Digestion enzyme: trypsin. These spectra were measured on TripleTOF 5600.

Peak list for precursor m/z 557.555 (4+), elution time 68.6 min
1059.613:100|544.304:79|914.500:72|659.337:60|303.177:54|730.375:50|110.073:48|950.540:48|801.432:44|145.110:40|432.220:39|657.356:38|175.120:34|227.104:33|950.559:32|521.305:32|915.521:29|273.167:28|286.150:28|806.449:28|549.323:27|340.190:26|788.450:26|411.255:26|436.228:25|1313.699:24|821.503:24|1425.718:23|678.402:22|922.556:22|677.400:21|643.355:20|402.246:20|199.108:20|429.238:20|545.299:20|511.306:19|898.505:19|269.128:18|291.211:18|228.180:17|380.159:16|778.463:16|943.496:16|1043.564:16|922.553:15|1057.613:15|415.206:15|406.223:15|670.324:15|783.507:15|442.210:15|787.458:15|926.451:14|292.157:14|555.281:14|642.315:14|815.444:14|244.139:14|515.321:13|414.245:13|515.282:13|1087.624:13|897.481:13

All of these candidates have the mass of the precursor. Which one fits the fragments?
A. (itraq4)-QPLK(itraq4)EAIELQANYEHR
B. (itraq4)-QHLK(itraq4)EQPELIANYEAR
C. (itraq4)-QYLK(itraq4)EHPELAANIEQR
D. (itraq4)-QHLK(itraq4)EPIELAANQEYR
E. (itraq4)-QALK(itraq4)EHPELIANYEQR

Candidate C: (itraq4)-QYLK(itraq4)EHPELAANIEQR. b and y ions matched in the spectrum: 2 for A, 3 for B, 20 for C, 3 for D and 5 for E.

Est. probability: 0.99
Labelled peaks: {"175.120": "y_1", "303.177": "y_2", "432.220": "y_3", "545.299": "y_4", "659.337": "y_5", "730.375": "y_6", "801.432": "y_7", "914.500": "y_8", "1043.564": "y_9", "273.167": "b_1", "436.228": "b_2", "549.323": "b_3", "821.503": "b_4", "411.255": "b_4(2+)", "950.559": "b_5", "1087.624": "b_6", "544.304": "b_6(2+)", "1313.699": "b_8", "657.356": "b_8(2+)", "898.505": "b_13(2+)", "286.150": "y_2-NH3", "642.315": "y_5-NH3", "897.481": "y_8-NH3", "922.556": "a_5", "1059.613": "a_6", "199.108": "int(PE-CO)", "227.104": "int(PE)", "402.246": "int(K(itraq4)E)", "110.073": "imm H", "145.110": "intact tag"}